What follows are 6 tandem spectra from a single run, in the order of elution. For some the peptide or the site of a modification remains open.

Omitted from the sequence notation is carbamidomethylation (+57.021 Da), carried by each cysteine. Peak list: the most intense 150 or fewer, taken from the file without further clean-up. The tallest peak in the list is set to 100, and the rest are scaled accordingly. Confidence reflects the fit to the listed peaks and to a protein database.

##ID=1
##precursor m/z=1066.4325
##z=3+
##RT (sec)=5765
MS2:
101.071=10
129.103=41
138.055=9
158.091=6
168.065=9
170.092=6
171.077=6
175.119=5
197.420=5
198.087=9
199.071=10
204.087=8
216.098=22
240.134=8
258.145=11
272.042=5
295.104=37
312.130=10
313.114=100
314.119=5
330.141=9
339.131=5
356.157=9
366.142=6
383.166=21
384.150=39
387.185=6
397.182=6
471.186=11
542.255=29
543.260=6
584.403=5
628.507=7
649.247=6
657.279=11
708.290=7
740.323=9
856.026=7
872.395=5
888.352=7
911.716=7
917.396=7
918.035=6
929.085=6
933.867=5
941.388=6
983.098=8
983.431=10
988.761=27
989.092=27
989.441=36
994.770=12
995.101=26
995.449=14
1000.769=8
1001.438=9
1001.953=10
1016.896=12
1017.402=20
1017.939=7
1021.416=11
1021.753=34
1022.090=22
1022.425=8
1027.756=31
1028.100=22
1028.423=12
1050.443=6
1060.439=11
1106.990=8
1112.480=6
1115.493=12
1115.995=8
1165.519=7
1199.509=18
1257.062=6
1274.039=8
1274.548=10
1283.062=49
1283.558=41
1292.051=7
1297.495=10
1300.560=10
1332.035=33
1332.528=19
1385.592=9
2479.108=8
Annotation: 542.255 y4, 657.279 y5 +D, 1297.495 y10, 649.247 y10^2+, 1050.443 y17^2+, 216.098 b2 +QS, 330.141 b3 +N, 129.103 y1-18, 258.145 y2-18, 387.185 y3-18, 740.323 y6-98, 1112.480 y9-98, 1199.509 y10-98, 872.395 y15-98^2+, 1001.438 y17-98^2+, 1115.493 y19-98^2+, 198.087 b2-18, 199.071 b2-17, 312.130 b3-18, 313.114 b3-17, 383.166 b4-18, 384.150 b4-17, 471.186 b5-17, 941.388 b17-18^2+, 101.071 a1, 314.119 b3-17 isotope, 543.260 y4 isotope, 1115.995 y19-98^2+ isotope
Shortlist:
- QSNASS(+79.97)DVEVEEKETSVSKEDT(+79.97)DHEEK via the M+1 peak - 75%
- QSNAS(+79.97)SDVEVEEKETSVSKEDT(+79.97)DHEEK via the M+1 peak - 10%
Observed mass: 3196.276 Da (M+1 peak)

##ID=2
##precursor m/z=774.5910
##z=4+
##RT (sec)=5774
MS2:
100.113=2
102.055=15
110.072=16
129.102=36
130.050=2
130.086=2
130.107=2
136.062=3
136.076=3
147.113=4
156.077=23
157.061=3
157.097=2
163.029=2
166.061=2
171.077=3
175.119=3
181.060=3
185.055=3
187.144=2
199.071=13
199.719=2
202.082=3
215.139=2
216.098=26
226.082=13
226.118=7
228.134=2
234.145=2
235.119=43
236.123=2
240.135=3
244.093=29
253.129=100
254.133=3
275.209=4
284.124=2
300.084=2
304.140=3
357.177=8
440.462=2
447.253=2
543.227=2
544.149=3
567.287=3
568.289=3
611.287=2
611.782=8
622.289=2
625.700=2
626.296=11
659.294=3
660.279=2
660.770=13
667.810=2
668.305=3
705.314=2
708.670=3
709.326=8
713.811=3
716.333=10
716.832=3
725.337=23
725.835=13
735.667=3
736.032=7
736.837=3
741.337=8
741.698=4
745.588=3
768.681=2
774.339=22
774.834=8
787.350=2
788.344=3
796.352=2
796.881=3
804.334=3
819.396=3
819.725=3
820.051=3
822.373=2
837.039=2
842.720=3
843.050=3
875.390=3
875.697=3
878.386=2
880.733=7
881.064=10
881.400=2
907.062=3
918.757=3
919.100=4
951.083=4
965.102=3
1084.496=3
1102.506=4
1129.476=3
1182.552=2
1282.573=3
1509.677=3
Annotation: 156.077 y1 +H, 253.129 y2 +P, 567.287 y5 +NSL, 611.287 y11^2+, 668.305 y12^2+ +N, 796.881 y14^2+ +KE, 741.337 y19^3+, 819.396 y21^3+ +PH, 951.083 y24^3+ +LDS(+79.97), 244.093 b2 +NE, 357.177 b3 +L, 235.119 y2-18, 1102.506 y19-18^2+, 226.082 b2-18, 216.098 a2, 774.339 parent^4+, 202.082 NS internal, 102.055 immonium E, 110.072 immonium H, 236.123 y2-18 isotope, 254.133 y2 isotope, 568.289 y5 isotope, 819.725 y21^3+ isotope
Shortlist:
- NELDS(+79.97)PHEEKQDKENHTESTVNSLPH via the M+1 peak - 65%
- NELDSPHEEKQDKENHTES(+79.97)TVNSLPH via the M+1 peak - 10%
Observed mass: 3094.335 Da (M+1 peak)

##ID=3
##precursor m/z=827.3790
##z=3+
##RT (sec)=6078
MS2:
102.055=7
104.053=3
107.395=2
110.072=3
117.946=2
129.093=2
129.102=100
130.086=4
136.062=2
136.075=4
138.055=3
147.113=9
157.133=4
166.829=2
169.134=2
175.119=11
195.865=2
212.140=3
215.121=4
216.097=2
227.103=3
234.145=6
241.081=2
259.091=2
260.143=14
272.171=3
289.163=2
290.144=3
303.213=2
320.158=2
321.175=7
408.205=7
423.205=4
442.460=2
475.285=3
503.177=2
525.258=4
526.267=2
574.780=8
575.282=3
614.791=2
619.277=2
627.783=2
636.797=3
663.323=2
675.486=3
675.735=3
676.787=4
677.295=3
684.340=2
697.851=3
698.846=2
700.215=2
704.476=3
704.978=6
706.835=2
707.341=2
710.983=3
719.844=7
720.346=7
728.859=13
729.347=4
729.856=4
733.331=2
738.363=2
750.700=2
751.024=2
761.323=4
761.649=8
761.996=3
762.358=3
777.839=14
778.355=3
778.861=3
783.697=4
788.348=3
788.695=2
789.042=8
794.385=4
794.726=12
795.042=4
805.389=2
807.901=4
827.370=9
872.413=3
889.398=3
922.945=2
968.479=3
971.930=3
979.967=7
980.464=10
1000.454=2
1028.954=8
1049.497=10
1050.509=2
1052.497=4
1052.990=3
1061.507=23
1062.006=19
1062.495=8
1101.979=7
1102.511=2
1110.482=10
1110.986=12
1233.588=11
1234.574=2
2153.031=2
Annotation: 147.113 y1 +K, 234.145 y2 +S, 321.175 y3 +S, 408.205 y4 +S, 1049.497 y10, 525.258 y10^2+, 1233.588 y12 +PS, 971.930 y18^2+, 1028.954 y19^2+ +N, 1110.482 y20^2+ +Y, 260.143 b2 +MK, 423.205 b3 +Y, 980.464 b8, 129.102 y1-18, 130.086 y1-17, 720.346 y7-17, 807.901 y16-98^2+, 872.413 y17-98^2+, 922.945 y18-98^2+, 979.967 y19-98^2+, 1101.979 y20-17^2+, 1061.507 b9-18, 1062.495 b9-17, 574.780 b10-98^2+, 794.385 parent-98^3+, 102.055 immonium E, 104.053 immonium M, 136.075 immonium Y, 575.282 b10-98^2+ isotope, 794.726 parent-98^3+ isotope, 1050.509 y10 isotope, 1110.986 y20^2+ isotope
Shortlist:
- MKYNTEGRVS(+79.97)PSPSQESLSSSK via the M+1 peak - 99%
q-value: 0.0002; Observed mass: 2479.115 Da (M+1 peak)

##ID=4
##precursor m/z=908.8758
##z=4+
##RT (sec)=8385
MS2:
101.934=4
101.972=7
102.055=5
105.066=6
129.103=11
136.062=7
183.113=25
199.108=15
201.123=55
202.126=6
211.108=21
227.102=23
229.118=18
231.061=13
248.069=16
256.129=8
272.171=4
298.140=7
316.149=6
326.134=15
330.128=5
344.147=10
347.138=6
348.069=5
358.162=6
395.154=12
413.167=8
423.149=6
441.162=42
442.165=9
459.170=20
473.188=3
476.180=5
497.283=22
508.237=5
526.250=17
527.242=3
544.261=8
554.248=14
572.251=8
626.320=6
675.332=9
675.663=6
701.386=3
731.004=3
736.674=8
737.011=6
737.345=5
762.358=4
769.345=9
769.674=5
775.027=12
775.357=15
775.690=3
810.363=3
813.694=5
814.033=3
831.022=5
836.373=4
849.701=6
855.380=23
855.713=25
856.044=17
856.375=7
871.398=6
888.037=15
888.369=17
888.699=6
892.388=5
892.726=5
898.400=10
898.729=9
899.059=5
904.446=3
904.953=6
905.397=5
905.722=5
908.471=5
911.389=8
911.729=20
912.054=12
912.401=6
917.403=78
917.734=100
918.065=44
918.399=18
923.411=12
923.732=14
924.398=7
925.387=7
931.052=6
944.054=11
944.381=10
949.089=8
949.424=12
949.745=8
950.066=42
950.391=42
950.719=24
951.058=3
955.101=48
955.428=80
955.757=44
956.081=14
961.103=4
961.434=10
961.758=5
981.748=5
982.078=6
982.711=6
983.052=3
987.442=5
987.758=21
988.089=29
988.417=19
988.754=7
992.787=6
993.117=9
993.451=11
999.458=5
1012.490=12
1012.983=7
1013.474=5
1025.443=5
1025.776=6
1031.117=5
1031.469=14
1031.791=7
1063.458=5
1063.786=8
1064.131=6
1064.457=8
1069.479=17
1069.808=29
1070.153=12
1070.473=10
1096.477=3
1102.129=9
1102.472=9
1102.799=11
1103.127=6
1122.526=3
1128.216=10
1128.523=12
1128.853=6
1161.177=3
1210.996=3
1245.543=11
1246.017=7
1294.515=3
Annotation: 272.171 y2 +PR, 497.283 y4 +PQ, 626.320 y5 +E, 762.358 y12^2+, 904.446 y14^2+ +KR, 1012.490 y16^2+ +SE, 675.332 y16^3+, 769.345 y18^3+ +S(+79.97)D, 1210.996 y19^2+ +D, 982.711 y24^3+, 229.118 b2 +EV, 344.147 b3 +D, 459.170 b4 +D, 572.251 b5 +I, 871.398 b8 +LGE, 211.108 b2-18, 326.134 b3-18, 441.162 b4-18, 554.248 b5-18, 102.055 a1, 201.123 a2, 316.149 a3, 544.261 a5, 330.128 VDD internal, 202.126 a2 isotope, 442.165 b4-18 isotope, 675.663 y16^3+ isotope, 769.674 y18^3+ isotope, 904.953 y14^2+ isotope, 983.052 y24^3+ isotope, 1012.983 y16^2+ isotope
Shortlist:
- EVDDILGEGS(+79.97)DDS(+79.97)DSEKRRPEEQEEEPQPR via the M+2 peak - 85%
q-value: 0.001; Observed mass: 3631.474 Da (M+2 peak)

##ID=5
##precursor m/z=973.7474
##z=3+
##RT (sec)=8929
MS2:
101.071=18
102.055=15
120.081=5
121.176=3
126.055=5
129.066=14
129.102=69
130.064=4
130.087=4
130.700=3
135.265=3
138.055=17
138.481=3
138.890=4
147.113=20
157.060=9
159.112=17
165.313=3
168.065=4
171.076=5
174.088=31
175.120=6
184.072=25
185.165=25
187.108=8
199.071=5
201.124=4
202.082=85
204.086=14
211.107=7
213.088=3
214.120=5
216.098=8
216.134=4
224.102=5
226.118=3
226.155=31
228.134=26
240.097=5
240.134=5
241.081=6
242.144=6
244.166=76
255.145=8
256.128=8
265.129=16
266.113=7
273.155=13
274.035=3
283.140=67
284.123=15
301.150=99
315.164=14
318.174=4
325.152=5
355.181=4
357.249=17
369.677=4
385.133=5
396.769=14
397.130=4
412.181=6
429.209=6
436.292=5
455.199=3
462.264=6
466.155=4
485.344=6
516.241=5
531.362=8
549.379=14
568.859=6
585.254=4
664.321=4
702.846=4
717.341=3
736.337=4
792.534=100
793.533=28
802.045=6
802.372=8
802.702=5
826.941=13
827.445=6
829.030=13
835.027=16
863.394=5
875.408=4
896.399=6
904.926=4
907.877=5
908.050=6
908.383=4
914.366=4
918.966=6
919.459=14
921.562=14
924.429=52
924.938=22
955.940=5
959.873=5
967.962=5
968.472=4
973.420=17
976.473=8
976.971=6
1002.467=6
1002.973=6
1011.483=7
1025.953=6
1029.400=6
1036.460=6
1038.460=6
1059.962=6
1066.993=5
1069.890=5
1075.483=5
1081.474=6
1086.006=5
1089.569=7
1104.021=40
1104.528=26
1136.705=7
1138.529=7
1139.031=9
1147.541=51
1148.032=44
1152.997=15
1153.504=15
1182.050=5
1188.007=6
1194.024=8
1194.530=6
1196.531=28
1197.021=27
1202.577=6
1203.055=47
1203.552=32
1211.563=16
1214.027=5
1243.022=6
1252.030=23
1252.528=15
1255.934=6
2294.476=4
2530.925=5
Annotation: 147.113 y1 +K, 244.166 y2 +P, 357.249 y3 +L, 485.344 y4 +K, 792.534 y7 +PPI, 396.769 y7^2+, 1136.705 y10 +SKE, 568.859 y10^2+, 826.941 y14^2+, 967.962 y16^2+ +S(+79.97)D, 202.082 b2 +NS, 301.150 b3 +V, 429.209 b4 +Q, 516.241 b5 +S, 129.102 y1-18, 130.087 y1-17, 226.155 y2-18, 918.966 y16-98^2+, 976.473 y17-98^2+, 1196.531 y21-98^2+, 184.072 b2-18, 283.140 b3-18, 284.123 b3-17, 412.181 b4-17, 174.088 a2, 273.155 a3, 159.112 SV-28 internal, 187.108 SV internal, 216.098 QS internal, 216.134 SK internal, 228.134 VQ internal, 315.164 SVQ internal, 436.292 PPIK internal, 549.379 PPIKL internal, 101.071 immonium Q, 102.055 immonium E, 793.533 y7 isotope, 827.445 y14^2+ isotope, 968.472 y16^2+ isotope, 976.971 y17-98^2+ isotope
Shortlist:
- NSVQSGES(+79.97)DS(+79.97)DEEEESKEPPIKLPK via the M+1 peak - 99%
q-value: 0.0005; Observed mass: 2918.220 Da (M+1 peak)

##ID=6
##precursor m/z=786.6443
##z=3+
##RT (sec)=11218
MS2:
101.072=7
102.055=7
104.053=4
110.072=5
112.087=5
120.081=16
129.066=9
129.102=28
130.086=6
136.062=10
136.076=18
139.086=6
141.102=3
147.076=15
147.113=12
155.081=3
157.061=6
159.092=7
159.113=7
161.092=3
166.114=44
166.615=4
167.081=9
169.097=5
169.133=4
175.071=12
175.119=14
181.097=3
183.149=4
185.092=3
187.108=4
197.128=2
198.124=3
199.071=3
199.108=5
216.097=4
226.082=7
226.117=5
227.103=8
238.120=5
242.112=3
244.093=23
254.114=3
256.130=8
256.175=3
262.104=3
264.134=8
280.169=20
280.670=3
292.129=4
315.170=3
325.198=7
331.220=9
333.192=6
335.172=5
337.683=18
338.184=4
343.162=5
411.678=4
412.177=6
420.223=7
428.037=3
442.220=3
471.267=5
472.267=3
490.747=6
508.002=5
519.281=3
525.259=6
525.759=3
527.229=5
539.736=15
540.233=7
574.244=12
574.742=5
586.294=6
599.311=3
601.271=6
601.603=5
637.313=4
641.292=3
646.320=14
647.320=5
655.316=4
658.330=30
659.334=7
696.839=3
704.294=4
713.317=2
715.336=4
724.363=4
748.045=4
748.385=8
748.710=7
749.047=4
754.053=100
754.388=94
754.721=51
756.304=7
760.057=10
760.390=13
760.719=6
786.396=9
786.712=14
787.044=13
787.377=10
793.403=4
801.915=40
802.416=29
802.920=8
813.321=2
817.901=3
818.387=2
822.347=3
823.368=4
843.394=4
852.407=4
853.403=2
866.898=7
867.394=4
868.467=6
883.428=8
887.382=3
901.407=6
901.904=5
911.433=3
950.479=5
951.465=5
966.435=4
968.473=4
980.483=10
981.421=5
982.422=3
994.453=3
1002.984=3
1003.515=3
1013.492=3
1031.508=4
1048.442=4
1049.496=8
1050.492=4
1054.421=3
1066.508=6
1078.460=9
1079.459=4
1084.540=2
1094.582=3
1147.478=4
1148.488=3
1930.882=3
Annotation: 147.113 y1 +K, 333.192 y2 +W, 420.223 y3 +S, 646.320 y5 +PE, 813.321 y6 +S(+79.97), 1078.460 y9 +PPA, 539.736 y9^2+, 175.071 b2 +SS, 262.104 b3 +S, 129.102 y1-18, 130.086 y1-17, 715.336 y6-98, 883.428 y8-98, 442.220 y8-98^2+, 980.483 y9-98, 490.747 y9-98^2+, 1147.478 y10-98, 574.244 y10-98^2+, 866.898 y15-98^2+, 157.061 b2-18, 244.093 b3-18, 343.162 b4-18, 887.382 b9-98, 147.076 a2, 102.055 immonium E, 159.092 immonium W, 540.233 y9^2+ isotope, 574.742 y10-98^2+ isotope, 647.320 y5 isotope, 867.394 y15-98^2+ isotope, 1079.459 y9 isotope, 1148.488 y10-98 isotope
Shortlist:
- SSSVS(+79.97)PSSWKS(+79.97)PPAS(+79.97)PESWK - 75%
- SSS(+79.97)VSPSSWKS(+79.97)PPAS(+79.97)PESWK - 15%
Observed mass: 2356.911 Da

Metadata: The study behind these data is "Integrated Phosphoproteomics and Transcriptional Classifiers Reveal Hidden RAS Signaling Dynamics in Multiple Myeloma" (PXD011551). Organism(s): Homo sapiens. Sample conditions: health: multiple myeloma; strain: AMO-1; extract: phosphopeptide enrichment (Fe3+-IMAC). Proteins were cut into peptides with trypsin. Setup: Q Exactive Plus, HCD.